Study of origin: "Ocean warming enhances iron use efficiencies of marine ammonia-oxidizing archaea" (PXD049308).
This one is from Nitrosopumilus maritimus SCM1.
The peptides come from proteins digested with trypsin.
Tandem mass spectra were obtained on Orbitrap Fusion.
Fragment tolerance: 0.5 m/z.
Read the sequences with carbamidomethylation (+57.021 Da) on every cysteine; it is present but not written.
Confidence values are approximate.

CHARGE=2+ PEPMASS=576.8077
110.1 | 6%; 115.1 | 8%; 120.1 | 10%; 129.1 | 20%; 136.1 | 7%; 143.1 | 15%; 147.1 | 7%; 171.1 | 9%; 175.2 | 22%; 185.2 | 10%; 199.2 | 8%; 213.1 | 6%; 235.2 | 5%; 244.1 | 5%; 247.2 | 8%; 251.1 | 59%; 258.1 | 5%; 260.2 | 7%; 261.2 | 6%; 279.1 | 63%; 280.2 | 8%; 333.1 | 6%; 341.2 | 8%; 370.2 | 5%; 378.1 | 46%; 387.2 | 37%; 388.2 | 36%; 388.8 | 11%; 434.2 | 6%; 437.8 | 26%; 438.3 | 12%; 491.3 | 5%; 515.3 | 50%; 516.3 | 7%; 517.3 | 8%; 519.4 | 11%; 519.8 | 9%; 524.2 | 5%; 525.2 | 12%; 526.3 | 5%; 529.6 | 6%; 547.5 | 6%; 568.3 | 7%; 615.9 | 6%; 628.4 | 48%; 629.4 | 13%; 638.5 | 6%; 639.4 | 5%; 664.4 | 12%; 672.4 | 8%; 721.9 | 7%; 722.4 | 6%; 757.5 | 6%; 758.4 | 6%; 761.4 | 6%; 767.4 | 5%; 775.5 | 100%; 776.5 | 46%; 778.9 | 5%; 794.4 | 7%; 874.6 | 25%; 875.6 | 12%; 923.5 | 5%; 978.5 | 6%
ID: DYVFLKPDR 99%
Mass error: +2.9 ppm
Explained intensity: 66%
Cleavages seen: 7 of 8
Species: Nitrosopumilus maritimus
Measured neutral mass: 1151.601 Da
Matched peaks:
y1 175.2
y3 387.2
y4 515.3
y5 628.4
y6 775.5
y7 874.6
y7++ 437.8
y8++ 519.4
b2 279.1
b3 378.1
b4 525.2
b5 638.5
b8 978.5
y3-NH3 370.2
y6-H2O 757.5
y6-NH3 758.4
a2 251.1
immonium F 120.1
immonium Y 136.1
y4 isotope 516.3
b4 isotope 526.3
y5 isotope 629.4
y6 isotope 776.5
y7 isotope 875.6